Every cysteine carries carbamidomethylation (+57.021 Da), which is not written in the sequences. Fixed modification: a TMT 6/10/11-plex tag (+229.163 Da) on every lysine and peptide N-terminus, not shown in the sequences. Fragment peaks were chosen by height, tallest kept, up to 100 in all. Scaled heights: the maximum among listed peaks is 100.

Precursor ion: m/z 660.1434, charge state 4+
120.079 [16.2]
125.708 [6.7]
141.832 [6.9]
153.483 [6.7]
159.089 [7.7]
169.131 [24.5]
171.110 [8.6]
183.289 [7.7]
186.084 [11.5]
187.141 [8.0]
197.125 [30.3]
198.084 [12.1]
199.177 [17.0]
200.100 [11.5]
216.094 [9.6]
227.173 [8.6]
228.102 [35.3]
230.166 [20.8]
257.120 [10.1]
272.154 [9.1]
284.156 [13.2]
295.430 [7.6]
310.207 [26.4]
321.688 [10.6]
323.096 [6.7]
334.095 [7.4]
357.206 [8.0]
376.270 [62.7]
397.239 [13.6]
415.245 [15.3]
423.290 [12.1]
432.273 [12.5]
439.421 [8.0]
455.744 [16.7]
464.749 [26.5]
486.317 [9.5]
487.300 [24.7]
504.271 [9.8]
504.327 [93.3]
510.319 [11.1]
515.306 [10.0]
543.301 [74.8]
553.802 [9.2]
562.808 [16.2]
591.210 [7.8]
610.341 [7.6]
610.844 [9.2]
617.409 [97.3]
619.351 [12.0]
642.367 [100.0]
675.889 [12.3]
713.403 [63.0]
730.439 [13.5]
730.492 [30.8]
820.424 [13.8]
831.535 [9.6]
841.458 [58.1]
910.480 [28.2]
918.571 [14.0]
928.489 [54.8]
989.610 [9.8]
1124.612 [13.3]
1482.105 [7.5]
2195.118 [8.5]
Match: NAQVAQSPVLLLGGAASTLLQK - high, 90%
Molecular formula: C112[13C]8H207N29[15N]2O34
Error: -7.0 ppm
Cleavages seen: 14 of 21
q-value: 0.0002
Taxon: Mus musculus
Peak labels:
- int(PV-CO), 169.131
- int(VA), 171.110
- int(GGA), 186.084
- int(PV), 197.125
- int(QS-H2O), 198.084
- int(LL-CO), 199.177
- int(AQ), 200.100
- int(QS), 216.094
- int(LL), 227.173
- intact tag, 230.166
- int(GGAA), 257.120
- int(SPV), 284.156
- int(PVL), 310.207
- y1, 376.270
- b2-H2O, 397.239
- b2, 415.245
- int(PVLL), 423.290
- y2-H2O, 486.317
- y2-NH3, 487.300
- y2, 504.327
- a3, 515.306
- b3, 543.301
- y3, 617.409
- b4, 642.367
- b5, 713.403
- y4, 730.492
- y5, 831.535
- b6, 841.458
- b7-H2O, 910.480
- y6, 918.571
- b7, 928.489
- y7, 989.610
- b9, 1124.612

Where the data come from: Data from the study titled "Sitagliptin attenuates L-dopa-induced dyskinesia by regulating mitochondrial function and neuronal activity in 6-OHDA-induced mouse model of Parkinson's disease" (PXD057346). The sample material stems from Mus musculus. Sample details: run type: fraction series; material: striatum; mixed conditions: vehicle + L-dopa and sitagliptin + L-dopa; fraction: fraction 11. Digestion protease: trypsin. Run on Orbitrap Exploris 240, fragmented with HCD.